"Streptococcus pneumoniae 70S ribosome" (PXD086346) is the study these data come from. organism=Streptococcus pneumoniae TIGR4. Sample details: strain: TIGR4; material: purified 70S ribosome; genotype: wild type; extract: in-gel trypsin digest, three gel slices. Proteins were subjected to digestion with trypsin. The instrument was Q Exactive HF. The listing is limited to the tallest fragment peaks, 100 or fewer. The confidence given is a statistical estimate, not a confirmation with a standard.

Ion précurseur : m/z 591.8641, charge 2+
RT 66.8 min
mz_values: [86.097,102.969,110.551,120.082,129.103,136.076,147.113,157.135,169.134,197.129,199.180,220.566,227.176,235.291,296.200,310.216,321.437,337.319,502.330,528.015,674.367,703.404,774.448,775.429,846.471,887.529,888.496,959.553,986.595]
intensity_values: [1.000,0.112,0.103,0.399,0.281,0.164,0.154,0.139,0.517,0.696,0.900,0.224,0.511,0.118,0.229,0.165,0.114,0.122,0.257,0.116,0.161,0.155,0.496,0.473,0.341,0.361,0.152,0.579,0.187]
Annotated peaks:
- immonium L/I, 86.097
- a2, 169.134
- b2, 197.129
- b3, 296.200
- y6, 703.404
- y7, 774.448
- y8, 887.529
- y9, 986.595
Candidate: VPVIALSQLSR
Estimated probability: 0.90
Mods: none; Calculated monoisotopic mass: 1181.7132 Da; Error: +0.4 ppm; Explained intensity: 39%; Bonds covered: 4 of 10; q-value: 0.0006; Measured neutral mass: 1181.714 Da; Order taken from the database: V1-P2, L6-R11